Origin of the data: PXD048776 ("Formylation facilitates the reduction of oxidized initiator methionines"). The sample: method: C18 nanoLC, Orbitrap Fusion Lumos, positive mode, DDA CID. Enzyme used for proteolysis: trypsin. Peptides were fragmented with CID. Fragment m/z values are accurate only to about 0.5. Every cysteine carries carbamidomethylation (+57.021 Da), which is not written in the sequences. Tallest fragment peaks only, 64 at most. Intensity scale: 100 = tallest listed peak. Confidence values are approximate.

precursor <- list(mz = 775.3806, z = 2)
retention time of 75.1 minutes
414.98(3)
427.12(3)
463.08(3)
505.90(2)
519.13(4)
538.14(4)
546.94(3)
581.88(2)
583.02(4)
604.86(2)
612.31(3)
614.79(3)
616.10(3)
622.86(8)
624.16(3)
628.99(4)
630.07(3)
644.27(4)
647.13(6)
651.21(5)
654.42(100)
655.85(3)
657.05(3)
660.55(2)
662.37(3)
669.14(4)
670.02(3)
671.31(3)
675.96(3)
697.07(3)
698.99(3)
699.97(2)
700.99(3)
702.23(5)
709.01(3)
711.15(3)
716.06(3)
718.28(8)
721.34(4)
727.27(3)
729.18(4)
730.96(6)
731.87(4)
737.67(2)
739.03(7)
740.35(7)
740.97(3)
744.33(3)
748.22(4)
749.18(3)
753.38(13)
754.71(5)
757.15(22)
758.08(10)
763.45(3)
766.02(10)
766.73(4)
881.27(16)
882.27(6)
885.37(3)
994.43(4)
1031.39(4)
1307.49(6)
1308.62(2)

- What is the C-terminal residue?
  Lysine [K].

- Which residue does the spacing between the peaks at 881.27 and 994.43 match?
  The residue mass of leucine or isoleucine (L/I) is 113.08, which matches the gap of 113.16.

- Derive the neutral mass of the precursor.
  1548.747 Da, found by subtracting 1.00728 from the m/z and multiplying the difference by 2.

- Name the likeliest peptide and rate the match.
  1. EIPSEIYAQWDAK: 0.99

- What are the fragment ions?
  [(519.13, "y4"), (647.13, "y5"), (718.28, "y6"), (881.27, "y7"), (994.43, "y8"), (1307.49, "y11"), (654.42, "y11^2+"), (427.12, "b4"), (669.14, "b6"), (1031.39, "b9"), (538.14, "b5-H2O"), (651.21, "b6-H2O"), (885.37, "b8-H2O"), (766.02, "p-H2O^2+"), (882.27, "y7 isotope"), (1308.62, "y11 isotope")]

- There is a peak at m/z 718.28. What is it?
  The peak at m/z 718.28 belongs to y6, i.e. the last 6 residues (AQWDAK), charge 1+.

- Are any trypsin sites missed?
  There are none.

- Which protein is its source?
  Transketolase 1 (tktA, P27302), residues 285 to 297.

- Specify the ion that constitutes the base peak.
  m/z 654.42 corresponds to y11^2+, i.e. the last 11 residues (PSEIYAQWDAK), charge 2+.